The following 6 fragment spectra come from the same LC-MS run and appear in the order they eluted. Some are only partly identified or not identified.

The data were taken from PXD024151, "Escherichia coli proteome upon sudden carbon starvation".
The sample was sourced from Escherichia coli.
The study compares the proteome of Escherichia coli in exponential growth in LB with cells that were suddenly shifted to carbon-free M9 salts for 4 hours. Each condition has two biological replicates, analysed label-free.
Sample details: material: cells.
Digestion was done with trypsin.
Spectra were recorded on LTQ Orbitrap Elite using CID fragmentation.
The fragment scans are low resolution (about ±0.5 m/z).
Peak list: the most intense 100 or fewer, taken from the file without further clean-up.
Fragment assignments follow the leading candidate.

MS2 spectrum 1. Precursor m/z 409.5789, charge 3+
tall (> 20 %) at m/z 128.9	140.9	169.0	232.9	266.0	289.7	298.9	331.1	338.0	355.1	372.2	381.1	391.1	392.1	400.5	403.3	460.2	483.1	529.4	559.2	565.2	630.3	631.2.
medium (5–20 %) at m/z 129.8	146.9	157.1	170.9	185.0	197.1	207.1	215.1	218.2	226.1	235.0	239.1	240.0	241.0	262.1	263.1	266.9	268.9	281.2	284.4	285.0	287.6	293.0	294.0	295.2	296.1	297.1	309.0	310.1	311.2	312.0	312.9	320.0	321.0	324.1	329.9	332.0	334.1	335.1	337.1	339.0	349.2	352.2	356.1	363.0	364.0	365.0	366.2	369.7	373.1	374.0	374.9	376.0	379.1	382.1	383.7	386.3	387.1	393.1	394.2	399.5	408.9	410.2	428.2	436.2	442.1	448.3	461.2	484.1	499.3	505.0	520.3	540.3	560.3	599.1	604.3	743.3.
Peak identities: 146.9 [y1 +K], 218.2 [y2 +A], 331.1 [y3 +L], 460.2 [y4 +E], 559.2 [y5 +V], 630.3 [y6 +A], 743.3 [y7 +L], 372.2 [y7^2], 436.2 [y8^2 +K], 529.4 [y10^2 +AD], 565.2 [y11^2 +A], 169.0 [b2 +PA], 240.0 [b3 +A], 355.1 [b4 +D], 483.1 [b5 +K], 334.1 [b7^2 +LA], 383.7 [b8^2 +V], 448.3 [b9^2 +E], 540.3 [b11^2 +LA], 442.1 [y4-H2O], 289.7 [b6-H2O^2], 140.9 [a2], 403.3 [precursor-H2O^3], 356.1 [b4 isotope], 461.2 [y4 isotope], 484.1 [b5 isotope], 560.3 [y5 isotope], 631.2 [y6 isotope]
Best match: PAADKLAVELAK with an M+1 precursor
Est. probability: 0.90
Other candidates: RVINNAVEALK (0.05)
Chemical formula: C55H96N14O17 | Monoisotopic mass: 1224.7078 Da

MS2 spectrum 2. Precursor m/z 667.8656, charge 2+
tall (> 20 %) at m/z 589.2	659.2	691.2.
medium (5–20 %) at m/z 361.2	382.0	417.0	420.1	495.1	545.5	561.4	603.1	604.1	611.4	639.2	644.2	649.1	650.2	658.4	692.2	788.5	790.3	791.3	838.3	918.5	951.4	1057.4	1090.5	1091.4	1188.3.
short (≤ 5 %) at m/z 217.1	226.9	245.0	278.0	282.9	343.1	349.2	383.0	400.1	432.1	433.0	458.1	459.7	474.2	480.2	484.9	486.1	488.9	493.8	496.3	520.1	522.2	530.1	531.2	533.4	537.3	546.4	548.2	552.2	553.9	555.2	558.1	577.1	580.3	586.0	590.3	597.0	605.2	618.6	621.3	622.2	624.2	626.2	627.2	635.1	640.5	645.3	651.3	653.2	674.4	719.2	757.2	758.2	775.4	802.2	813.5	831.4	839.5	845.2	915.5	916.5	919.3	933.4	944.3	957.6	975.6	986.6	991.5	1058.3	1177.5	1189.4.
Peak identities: 278.0 [y2 +MK], 420.1 [y4 +AA], 691.2 [y7 +SAI], 790.3 [y8 +V], 918.5 [y9 +K], 1090.5 [y11 +GD], 545.5 [y11^2], 611.4 [y12^2 +M], 245.0 [b2 +LM], 417.0 [b4 +GD], 644.2 [b6 +KV], 802.2 [b8 +SA], 915.5 [b9 +I], 1057.4 [b11 +AA], 226.9 [b2-H2O], 626.2 [b6-H2O], 217.1 [a2], 645.3 [b6 isotope], 692.2 [y7 isotope], 791.3 [y8 isotope], 916.5 [b9 isotope], 919.3 [y9 isotope], 1058.3 [b11 isotope], 1091.4 [y11 isotope]
Best match: LMGDKVSAIAAMK
Est. probability: 0.99
Other candidates: nothing close
Chemical formula: C57H103N15O17S2 | Monoisotopic mass: 1333.7098 Da | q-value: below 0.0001

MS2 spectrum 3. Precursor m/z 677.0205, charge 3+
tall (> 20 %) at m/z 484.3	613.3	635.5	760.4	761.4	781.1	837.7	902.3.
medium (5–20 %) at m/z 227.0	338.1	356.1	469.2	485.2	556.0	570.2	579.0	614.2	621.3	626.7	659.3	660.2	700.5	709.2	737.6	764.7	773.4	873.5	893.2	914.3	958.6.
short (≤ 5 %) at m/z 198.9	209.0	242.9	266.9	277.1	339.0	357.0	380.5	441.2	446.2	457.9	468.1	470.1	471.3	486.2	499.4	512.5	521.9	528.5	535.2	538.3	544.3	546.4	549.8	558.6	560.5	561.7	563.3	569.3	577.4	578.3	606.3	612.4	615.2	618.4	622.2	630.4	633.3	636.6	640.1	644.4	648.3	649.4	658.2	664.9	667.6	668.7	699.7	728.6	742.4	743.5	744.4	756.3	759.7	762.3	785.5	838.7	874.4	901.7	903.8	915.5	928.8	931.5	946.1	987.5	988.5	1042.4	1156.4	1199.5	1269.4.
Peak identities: 760.4 [y5], 873.5 [y6 +I], 659.3 [y10^2], 457.9 [b8^2], 579.0 [b10^2 +EL], 635.5 [b11^2 +I], 742.4 [y5-H2O], 626.7 [b11-H2O^2 or b11-NH3^2], 743.5 [y5-H2O isotope], 761.4 [y5 isotope], 874.4 [y6 isotope]
Best match: ELDPRTTTELINRWER
Est. probability: 0.20
Other candidates: ADWEASLQGLERIFPTVP (0.15)

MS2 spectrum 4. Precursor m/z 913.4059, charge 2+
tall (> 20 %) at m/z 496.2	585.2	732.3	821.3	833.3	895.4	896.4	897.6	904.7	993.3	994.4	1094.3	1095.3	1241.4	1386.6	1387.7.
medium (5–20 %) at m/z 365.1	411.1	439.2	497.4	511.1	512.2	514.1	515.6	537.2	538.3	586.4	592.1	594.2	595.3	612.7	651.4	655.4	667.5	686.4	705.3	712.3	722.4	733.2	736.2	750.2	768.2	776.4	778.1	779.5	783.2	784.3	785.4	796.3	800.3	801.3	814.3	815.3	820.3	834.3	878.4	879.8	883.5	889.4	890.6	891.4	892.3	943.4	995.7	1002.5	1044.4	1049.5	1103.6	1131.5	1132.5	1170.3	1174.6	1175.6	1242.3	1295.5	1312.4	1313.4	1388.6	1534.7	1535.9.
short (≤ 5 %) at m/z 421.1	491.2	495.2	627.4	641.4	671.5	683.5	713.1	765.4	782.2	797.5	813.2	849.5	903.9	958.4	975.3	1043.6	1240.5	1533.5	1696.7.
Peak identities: 592.1 [y5], 736.2 [y7 +GS], 993.3 [y9 +PC[Carbamidomethyl]], 1094.3 [y10 +T], 1241.4 [y11 +F], 1312.4 [y12 +A], 801.3 [y15^2 +ASM], 514.1 [b5], 585.2 [b6 +A], 732.3 [b7 +F], 833.3 [b8 +T], 975.3 [y9-H2O], 1295.5 [y12-NH3], 1696.7 [y16-H2O], 365.1 [b4-H2O], 496.2 [b5-H2O], 904.7 [precursor-H2O^2], 497.4 [b5-H2O isotope], 586.4 [b6 isotope], 733.2 [b7 isotope], 834.3 [b8 isotope], 994.4 [y9 isotope], 1095.3 [y10 isotope], 1242.3 [y11 isotope], 1313.4 [y12 isotope]
Best match: [Gln->pyro-Glu]-QLASMAFTPC[Carbamidomethyl]GSQDMAK
Est. probability: 0.99
Other candidates: nothing close
Chemical formula: C76H120N20O26S3 | Monoisotopic mass: 1824.7845 Da | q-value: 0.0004

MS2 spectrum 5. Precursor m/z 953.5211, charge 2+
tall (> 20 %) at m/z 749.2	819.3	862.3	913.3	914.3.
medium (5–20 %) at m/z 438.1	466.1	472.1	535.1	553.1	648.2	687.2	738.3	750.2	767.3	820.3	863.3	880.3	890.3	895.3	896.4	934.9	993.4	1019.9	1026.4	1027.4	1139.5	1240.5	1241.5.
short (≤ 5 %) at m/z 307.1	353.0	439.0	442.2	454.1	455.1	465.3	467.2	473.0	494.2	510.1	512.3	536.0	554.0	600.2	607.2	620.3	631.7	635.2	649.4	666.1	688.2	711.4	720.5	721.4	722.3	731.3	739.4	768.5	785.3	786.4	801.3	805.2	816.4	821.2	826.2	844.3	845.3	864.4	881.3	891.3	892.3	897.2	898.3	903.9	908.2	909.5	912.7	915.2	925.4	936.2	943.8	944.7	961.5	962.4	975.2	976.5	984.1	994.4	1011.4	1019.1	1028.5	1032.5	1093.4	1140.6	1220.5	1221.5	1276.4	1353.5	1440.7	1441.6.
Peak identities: 472.1 [y5], 687.2 [y7 +SK], 913.3 [y9 +PE], 1026.4 [y10 +I], 1139.5 [y11 +L], 1240.5 [y12 +T], 1353.5 [y13 +L], 1440.7 [y14 +S], 353.0 [b4], 466.1 [b5 +L], 553.1 [b6 +S], 666.1 [b7 +L], 767.3 [b8 +T], 880.3 [b9 +L], 993.4 [b10 +I], 895.3 [y9-H2O], 896.4 [y9-NH3], 535.1 [b6-H2O], 648.2 [b7-H2O], 749.2 [b8-H2O], 862.3 [b9-H2O], 438.1 [a5], 467.2 [b5 isotope], 473.0 [y5 isotope], 536.0 [b6-H2O isotope], 554.0 [b6 isotope], 649.4 [b7-H2O isotope], 688.2 [y7 isotope], 881.3 [b9 isotope], 897.2 [y9-NH3 isotope], 914.3 [y9 isotope], 994.4 [b10 isotope], 1027.4 [y10 isotope], 1140.6 [y11 isotope], 1241.5 [y12 isotope], 1441.6 [y14 isotope]
Best match: [Gln->pyro-Glu]-QGSPLSLTLIPESKPGNGK
Est. probability: 0.99
Other candidates: nothing close
Chemical formula: C84H140N22O28 | Monoisotopic mass: 1905.0207 Da | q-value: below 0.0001

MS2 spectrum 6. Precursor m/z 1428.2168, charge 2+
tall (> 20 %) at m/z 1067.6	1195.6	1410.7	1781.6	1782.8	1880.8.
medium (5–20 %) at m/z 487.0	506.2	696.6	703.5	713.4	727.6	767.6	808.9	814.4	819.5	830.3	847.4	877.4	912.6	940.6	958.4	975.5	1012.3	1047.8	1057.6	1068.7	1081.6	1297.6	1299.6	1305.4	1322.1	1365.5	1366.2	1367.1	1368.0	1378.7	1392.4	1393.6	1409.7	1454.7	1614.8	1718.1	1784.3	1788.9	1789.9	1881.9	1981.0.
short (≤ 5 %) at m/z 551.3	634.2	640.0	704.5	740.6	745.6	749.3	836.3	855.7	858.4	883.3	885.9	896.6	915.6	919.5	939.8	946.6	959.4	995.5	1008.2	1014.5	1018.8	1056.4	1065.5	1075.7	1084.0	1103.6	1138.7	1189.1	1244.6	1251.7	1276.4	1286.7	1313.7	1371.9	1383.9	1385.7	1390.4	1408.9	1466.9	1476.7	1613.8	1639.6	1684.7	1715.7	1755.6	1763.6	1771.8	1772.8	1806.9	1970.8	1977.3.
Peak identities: 506.2 [y4], 1067.6 [y8], 1195.6 [y10 +GA], 1365.5 [y12 +GL], 1613.8 [y14 +FT], 1684.7 [y15 +A], 1781.6 [y16 +P], 1880.8 [y17 +V], 713.4 [b7], 975.5 [b9 +YV], 1788.9 [b18], 858.4 [b8-H2O], 958.4 [b9-NH3], 1056.4 [b10-H2O], 1771.8 [b18-NH3], 1068.7 [y8 isotope], 1772.8 [b18-NH3 isotope], 1881.9 [y17 isotope]
Best match: VQNTNGVYVVPAFTGLGAPYWDPYAR
Est. probability: 0.90
Other candidates: nothing close
Chemical formula: C134H191N33O37 | Monoisotopic mass: 2854.4079 Da | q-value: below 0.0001